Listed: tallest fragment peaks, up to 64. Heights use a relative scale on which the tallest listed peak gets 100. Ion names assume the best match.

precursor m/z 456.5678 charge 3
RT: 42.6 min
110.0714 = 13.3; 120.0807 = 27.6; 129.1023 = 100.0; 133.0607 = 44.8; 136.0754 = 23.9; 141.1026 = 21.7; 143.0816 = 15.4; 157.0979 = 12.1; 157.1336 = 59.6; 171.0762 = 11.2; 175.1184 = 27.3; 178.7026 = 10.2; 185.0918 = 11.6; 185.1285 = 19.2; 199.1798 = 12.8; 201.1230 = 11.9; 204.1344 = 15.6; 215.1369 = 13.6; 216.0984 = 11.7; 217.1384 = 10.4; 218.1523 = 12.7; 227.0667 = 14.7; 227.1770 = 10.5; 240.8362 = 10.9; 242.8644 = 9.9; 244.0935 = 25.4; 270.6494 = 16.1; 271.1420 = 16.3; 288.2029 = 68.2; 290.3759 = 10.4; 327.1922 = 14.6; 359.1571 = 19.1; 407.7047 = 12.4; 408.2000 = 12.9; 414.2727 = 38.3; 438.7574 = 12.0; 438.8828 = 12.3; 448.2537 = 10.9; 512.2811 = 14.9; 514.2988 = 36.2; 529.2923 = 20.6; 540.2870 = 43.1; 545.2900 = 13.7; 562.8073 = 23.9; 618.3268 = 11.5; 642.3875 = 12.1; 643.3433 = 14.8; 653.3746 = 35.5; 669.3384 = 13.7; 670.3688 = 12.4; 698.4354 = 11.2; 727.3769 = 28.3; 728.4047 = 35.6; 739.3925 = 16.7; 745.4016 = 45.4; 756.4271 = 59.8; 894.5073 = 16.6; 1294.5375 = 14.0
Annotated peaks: [(175.1184, "y(1)"), (288.2029, "y(2)"), (540.2870, "y(4)"), (270.6494, "y(4)++"), (653.3746, "y(5)"), (327.1922, "y(5)++"), (894.5073, "y(7)"), (512.2811, "y(8)++"), (562.8073, "y(9)++"), (244.0935, "b(2)"), (438.7574, "y(7)-H2O++"), (618.3268, "y(10)-NH3++"), (227.0667, "b(2)-NH3"), (216.0984, "a(2)"), (359.1571, "int(QTE)"), (110.0714, "immonium H")]
Potential peptides: {"DQTEQILHDIR": 0.99}
Theoretical neutral mass: 1366.6841 Da; Matched intensity: 29%; Bonds covered: 7 of 10; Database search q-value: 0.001; Measured neutral mass: 1366.682 Da

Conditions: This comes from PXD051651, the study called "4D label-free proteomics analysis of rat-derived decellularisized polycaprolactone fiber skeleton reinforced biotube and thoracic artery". The sample material stems from Rattus norvegicus. Sample conditions: material: decellularized polycaprolactone fiber reinforced biotube. The enzyme used for digestion was trypsin. The spectra come from Orbitrap Fusion, and fragmentation was by HCD.